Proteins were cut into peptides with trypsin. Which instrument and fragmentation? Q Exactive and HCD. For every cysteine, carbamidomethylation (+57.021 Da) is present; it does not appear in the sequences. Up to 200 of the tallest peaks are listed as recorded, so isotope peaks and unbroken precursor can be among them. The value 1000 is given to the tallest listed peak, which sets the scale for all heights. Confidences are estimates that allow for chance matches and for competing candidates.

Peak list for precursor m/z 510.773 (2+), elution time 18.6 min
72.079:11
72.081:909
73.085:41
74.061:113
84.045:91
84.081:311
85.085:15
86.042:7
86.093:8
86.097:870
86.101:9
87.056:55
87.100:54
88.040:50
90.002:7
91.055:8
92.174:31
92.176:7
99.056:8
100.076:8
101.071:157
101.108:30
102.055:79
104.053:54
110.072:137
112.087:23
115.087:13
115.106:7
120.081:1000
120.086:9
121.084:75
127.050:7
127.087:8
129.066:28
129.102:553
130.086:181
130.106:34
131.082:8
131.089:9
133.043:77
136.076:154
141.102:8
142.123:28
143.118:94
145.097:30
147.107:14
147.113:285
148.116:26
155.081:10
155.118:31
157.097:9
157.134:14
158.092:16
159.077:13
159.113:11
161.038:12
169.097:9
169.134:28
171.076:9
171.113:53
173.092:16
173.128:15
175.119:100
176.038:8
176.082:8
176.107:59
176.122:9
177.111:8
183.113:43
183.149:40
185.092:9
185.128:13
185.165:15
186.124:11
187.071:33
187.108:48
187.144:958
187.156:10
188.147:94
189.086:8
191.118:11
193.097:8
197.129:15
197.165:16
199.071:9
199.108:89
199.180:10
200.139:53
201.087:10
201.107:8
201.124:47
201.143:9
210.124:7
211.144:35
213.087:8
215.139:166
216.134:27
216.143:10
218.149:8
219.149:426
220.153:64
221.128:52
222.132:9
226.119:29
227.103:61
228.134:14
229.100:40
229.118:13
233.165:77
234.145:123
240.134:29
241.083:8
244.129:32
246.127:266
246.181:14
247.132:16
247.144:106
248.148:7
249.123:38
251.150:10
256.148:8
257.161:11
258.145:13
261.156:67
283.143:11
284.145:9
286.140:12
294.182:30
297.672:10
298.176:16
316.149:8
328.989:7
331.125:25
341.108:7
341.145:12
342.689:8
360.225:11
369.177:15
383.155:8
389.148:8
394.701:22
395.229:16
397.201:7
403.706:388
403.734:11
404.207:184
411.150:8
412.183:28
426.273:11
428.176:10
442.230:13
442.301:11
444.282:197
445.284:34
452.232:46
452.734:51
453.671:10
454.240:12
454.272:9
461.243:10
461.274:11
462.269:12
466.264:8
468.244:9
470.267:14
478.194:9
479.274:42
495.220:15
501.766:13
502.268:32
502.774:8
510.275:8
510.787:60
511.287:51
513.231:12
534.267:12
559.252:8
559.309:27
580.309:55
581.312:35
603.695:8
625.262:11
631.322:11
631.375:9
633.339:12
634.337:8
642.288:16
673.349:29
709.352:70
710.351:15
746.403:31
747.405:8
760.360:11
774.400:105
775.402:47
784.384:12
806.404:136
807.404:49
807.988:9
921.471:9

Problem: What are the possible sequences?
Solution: TLPENATFK
Conf.: very high

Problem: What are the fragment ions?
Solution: 147.113 [y1 +K] | 294.182 [y2 +F] | 395.229 [y3 +T] | 466.264 [y4 +A] | 580.309 [y5 +N] | 709.352 [y6 +E] | 806.404 [y7 +P] | 403.706 [y7++] | 215.139 [b2 +TL] | 129.102 [y1-H2O] | 130.086 [y1-NH3] | 394.701 [y7-H2O++] | 197.129 [b2-H2O] | 74.061 [a1] | 187.144 [a2] | 501.766 [precursor-H2O++] | 145.097 [internal AT-CO] | 155.081 [internal AT-H2O] | 173.092 [internal AT] | 183.149 [internal LP-CO] | 199.108 [internal PE-CO] | 211.144 [internal LP] | 221.128 [internal TF-CO] | 227.103 [internal PE] | 249.123 [internal TF] | 341.145 [internal PEN] | 412.183 [internal PENA] | 513.231 [internal PENAT] | 84.045 [imm(E-H2O)] | 84.081 [imm(K-NH3)] | 86.097 [imm(L/I)] | 87.056 [imm(N)] | 101.108 [imm(K)] | 102.055 [imm(E)] | 120.081 [imm(F)] | 85.085 [imm(K-NH3) isotope] | 87.100 [imm(L/I) isotope] | 121.084 [imm(F) isotope] | 130.106 [y1-H2O isotope] | 131.089 [y1-NH3 isotope] | 148.116 [y1 isotope] | 188.147 [a2 isotope] | 216.143 [b2 isotope] | 222.132 [internal TF-CO isotope] | 404.207 [y7++ isotope] | 581.312 [y5 isotope] | 710.351 [y6 isotope] | 807.404 [y7 isotope]

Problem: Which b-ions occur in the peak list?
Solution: b2.

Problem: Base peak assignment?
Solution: Peak at m/z 120.081, assigned imm(F): the immonium ion of phenylalanine.

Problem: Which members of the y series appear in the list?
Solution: y1, y2, y3, y4, y5, y6 and y7.

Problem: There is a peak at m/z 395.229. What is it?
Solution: The m/z 395.229 peak is y3, meaning the last 3 residues (TFK), charge 1+.